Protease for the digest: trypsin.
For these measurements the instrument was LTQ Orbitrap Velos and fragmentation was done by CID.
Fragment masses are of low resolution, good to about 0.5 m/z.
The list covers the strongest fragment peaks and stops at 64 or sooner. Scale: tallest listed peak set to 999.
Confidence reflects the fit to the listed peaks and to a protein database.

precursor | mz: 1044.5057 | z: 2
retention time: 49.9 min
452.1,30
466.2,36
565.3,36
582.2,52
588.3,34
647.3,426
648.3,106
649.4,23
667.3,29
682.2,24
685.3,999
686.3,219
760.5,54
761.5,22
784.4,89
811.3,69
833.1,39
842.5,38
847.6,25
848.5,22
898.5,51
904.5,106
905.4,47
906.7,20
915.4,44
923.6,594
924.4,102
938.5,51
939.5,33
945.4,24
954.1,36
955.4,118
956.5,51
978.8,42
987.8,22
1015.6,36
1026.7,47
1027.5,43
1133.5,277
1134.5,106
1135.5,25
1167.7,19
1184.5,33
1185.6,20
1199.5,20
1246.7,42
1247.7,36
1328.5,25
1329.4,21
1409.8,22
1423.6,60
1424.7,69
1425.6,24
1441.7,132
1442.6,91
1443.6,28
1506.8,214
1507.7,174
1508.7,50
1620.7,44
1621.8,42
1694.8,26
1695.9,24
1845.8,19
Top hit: GGQPQNPYITQGSIPRPDY 99%
PTMs: none
Chemical formula: C92H138N26O30
Theoretical neutral mass: 2087.0072 Da
Precursor neutral mass: 2086.997 Da
Order taken from the database: G1-Q3, P4-Q5, T10-Q11, P15-R16, P17-Y19
Assignments: b6-NH3 = 565.3; b6 = 582.2; y5 = 647.3; y5 13C = 648.3; y6 = 760.5; y6 13C = 761.5; b8 = 842.5; y7 = 847.6; y8 = 904.5; y8 13C = 905.4; y16^2 = 923.6; b9-NH3 = 938.5; b9-NH3 13C = 939.5; b9 = 955.4; b9 13C = 956.5; y10 = 1133.5; y10 13C = 1134.5; b11-NH3 = 1167.7; b11 = 1184.5; b11 13C = 1185.6; y11 = 1246.7; y11 13C = 1247.7; b13 = 1328.5; b13 13C = 1329.4; y12 = 1409.8; b14-H2O = 1423.6; b14-NH3 = 1424.7; b14-NH3 13C = 1425.6; b14 = 1441.7; b14 13C = 1442.6; y13 = 1506.8; y13 13C = 1507.7; y14 = 1620.7; y14 13C = 1621.8; b16 = 1694.8; b16 13C = 1695.9; y16 = 1845.8